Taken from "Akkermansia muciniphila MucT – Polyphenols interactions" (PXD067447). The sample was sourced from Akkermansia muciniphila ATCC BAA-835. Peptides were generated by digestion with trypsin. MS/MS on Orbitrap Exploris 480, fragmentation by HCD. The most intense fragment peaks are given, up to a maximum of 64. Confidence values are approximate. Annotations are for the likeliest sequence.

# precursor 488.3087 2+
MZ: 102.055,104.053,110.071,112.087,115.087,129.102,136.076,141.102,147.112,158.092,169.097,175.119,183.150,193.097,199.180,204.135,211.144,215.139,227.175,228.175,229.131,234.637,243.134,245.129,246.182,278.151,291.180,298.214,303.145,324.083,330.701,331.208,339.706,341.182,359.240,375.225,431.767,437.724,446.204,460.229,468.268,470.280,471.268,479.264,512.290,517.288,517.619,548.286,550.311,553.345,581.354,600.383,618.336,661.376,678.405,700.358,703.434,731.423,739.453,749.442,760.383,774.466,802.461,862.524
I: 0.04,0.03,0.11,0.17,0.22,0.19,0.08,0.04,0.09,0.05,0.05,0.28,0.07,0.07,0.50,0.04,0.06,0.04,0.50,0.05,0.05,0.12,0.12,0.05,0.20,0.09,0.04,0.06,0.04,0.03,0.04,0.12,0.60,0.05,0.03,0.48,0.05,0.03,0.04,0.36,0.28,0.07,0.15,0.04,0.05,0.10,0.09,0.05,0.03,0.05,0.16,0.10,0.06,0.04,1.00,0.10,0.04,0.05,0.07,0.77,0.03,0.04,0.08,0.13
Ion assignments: 110.071 (immonium H), 112.087 (immonium R-NH3), 141.102 (int AP-CO), 158.092 (y1-NH3), 169.097 (int AP), 175.119 (y1), 183.150 (int PL-CO), 199.180 (a2), 211.144 (int PL), 227.175 (b2), 234.637 (y4++), 291.180 (y5++), 298.214 (b3), 331.208 (y3), 339.706 (y6++), 375.225 (y7++), 431.767 (y8++), 468.268 (y4), 581.354 (y5), 661.376 (y6-NH3), 678.405 (y6), 749.442 (y7), 862.524 (y8)
Sequence: LLAPLHGVR
Posterior probability: 0.99
Also possible: none found
Molecular formula: C45H78N14O10
Precursor error: +0.3 ppm
Matched intensity: 64%
Bonds covered: 7 of 8
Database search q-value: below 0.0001
From protein: 2-C-methyl-D-erythritol 4-phosphate cytidylyltransferase (Amuc_0068, B2ULC4)
Position in protein: 22-30
Measured neutral mass: 974.603 Da